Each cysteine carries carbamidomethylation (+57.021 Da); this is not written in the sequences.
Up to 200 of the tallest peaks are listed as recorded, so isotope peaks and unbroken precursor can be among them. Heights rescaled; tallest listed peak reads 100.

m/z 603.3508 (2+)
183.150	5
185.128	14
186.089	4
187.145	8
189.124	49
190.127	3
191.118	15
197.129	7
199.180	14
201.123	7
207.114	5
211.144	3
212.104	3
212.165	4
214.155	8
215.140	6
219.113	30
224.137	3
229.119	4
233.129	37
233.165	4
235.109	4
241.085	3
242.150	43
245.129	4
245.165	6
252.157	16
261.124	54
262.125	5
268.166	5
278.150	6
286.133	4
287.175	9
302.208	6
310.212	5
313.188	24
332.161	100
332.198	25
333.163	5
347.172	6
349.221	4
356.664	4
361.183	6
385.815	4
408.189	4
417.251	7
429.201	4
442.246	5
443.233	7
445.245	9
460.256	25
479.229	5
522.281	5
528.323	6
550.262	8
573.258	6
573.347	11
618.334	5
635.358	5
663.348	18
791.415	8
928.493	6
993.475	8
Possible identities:
1) FAIQIPYALGI (99%)
Modifications: none; Formula: C60H92N12O14; Calculated mass: 1204.6856 Da; Error: +1.2 ppm; Matched intensity: 49%; Order not fixed by the main ion series: F1-A2, P6-A8, G10-I11
Peak identities: y2 = 189.12 | y2 isotope = 190.13 | a2 = 191.12 | b2 = 219.11 | int ALG = 242.15 | y3 = 302.21 | int AIQ = 313.19 | int PYA = 332.16 | b3 = 332.20 | int PYA isotope = 333.16 | b4-H2O = 442.25 | b4-NH3 = 443.23 | int IPYA = 445.25 | b4 = 460.26 | b5 = 573.35

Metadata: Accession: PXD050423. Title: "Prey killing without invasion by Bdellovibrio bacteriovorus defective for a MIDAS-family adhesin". Recorded for this sample: organism: Escherichia coli prey with Bdellovibrio bacteriovorus predator; strain: B. bacteriovorus HD100 Δbd0875 on E. coli S17-1; material: empty bdelloplasts enriched by Percoll gradient; genotype: predator deletion of bd0875 (MIDAS adhesin). Protein cleavage by trypsin. Mass spectrometer: Q Exactive. Fragmentation method: HCD.